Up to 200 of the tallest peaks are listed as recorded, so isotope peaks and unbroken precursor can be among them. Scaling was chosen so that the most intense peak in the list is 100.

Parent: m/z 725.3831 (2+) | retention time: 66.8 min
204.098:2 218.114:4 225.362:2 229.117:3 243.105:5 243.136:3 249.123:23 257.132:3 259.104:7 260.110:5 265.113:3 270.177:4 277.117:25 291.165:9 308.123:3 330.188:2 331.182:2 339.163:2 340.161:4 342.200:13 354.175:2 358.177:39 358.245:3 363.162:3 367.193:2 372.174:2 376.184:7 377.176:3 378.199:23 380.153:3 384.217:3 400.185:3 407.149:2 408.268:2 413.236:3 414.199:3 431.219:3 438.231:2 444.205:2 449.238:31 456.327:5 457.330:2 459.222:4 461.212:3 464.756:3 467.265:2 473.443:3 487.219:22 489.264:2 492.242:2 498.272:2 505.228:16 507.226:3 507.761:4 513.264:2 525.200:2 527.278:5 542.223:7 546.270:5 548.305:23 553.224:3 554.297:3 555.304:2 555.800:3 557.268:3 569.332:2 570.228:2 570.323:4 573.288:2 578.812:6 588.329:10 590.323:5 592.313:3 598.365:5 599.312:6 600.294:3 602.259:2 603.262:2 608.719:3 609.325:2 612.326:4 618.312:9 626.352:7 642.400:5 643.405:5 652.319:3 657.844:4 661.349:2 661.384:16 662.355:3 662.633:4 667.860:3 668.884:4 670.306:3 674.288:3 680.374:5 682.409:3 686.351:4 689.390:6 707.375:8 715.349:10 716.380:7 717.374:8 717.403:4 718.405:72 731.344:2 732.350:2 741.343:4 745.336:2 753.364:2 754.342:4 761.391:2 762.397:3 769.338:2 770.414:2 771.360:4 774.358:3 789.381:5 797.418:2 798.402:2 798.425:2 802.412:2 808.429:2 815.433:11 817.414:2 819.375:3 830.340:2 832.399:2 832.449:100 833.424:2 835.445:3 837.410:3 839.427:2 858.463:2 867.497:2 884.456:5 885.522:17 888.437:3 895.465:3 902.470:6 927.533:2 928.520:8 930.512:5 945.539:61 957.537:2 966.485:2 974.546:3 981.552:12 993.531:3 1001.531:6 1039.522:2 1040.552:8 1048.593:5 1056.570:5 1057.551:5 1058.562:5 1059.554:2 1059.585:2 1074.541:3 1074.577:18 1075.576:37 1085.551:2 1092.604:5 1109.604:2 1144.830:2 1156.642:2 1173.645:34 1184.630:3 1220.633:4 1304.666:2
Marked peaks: 291.165 y3 +GSK; 378.199 y4 +S; 449.238 y5 +A; 548.305 y6 +V; 661.384 y7 +L; 718.405 y8 +G; 832.449 y9 +N; 945.539 y10 +L; 1074.577 y11 +E; 1173.645 y12 +V; 277.117 b2 +EF; 376.184 b3 +V; 505.228 b4 +E; 618.312 b5 +L; 732.350 b6 +N; 789.381 b7 +G; 902.470 b8 +L; 1001.531 b9 +V; 431.219 y5-H2O; 815.433 y9-NH3; 927.533 y10-H2O; 928.520 y10-NH3; 464.756 y10-NH3(2+); 1056.570 y11-H2O; 1057.551 y11-NH3; 578.812 y12-NH3(2+); 259.104 b2-H2O; 358.177 b3-H2O; 487.219 b4-H2O; 600.294 b5-H2O; 771.360 b7-H2O; 884.456 b8-H2O; 249.123 a2; 716.380 precursor-H2O(2+); 229.117 internal VE; 342.200 internal VEL; 414.199 internal ELNG; 1058.562 y11-NH3 M+1
What it could be: {"EFVELNGLVASGSK": "high"}
Formula: C64H104N16O22
Precursor error: +0.4 ppm
Share of listed intensity explained: 57%
Cleavages seen: 10 of 13
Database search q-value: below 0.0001
Taxon: Flavobacterium johnsoniae

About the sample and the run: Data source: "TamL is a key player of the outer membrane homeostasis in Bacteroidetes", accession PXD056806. This sample is of Flavobacterium johnsoniae origin. Sample details: medium: CYE medium. Enzymatic digestion was performed using trypsin. The experiment used timsTOF Pro as its mass spectrometer.